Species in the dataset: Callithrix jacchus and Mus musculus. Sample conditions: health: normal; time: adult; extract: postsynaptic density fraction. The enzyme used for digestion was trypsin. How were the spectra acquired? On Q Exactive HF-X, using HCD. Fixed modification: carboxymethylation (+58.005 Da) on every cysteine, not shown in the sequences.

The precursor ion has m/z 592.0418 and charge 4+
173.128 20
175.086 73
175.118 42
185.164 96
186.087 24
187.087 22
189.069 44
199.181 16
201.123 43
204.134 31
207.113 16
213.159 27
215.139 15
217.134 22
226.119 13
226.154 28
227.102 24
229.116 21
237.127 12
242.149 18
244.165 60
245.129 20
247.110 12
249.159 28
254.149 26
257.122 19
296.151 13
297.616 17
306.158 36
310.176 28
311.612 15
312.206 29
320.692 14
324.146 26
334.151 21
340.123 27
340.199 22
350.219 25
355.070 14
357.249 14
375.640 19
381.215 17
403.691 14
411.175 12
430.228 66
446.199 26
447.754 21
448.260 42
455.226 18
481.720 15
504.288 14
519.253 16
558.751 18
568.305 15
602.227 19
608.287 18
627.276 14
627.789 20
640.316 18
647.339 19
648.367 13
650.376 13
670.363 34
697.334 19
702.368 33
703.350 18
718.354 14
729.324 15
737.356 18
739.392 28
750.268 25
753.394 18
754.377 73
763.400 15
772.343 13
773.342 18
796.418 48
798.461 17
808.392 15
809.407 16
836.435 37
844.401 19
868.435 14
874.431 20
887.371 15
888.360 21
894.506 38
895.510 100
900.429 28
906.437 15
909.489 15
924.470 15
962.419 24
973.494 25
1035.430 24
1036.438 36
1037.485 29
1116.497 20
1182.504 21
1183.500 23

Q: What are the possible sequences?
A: LVHWCHGAPGVIHM[Oxidation]LMQAYK
Reliability: high, 98%

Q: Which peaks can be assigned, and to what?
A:
a2: 185.16
b2: 213.16
y2: 310.18
b3: 350.22
y3: 381.22
b7 2+: 446.20
b8 2+: 481.72
y8 2+: 519.25
b10 2+: 558.75
b11 2+: 608.29
y5: 640.32
y12-CH4SO 2+: 670.36
y12 2+: 702.37
y6: 753.39
y7-CH4SO: 836.44
y7: 900.43
b8: 962.42
y8-CH4SO: 973.49
y8: 1037.49
b10: 1116.50

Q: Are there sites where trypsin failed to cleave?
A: The peptide contains none.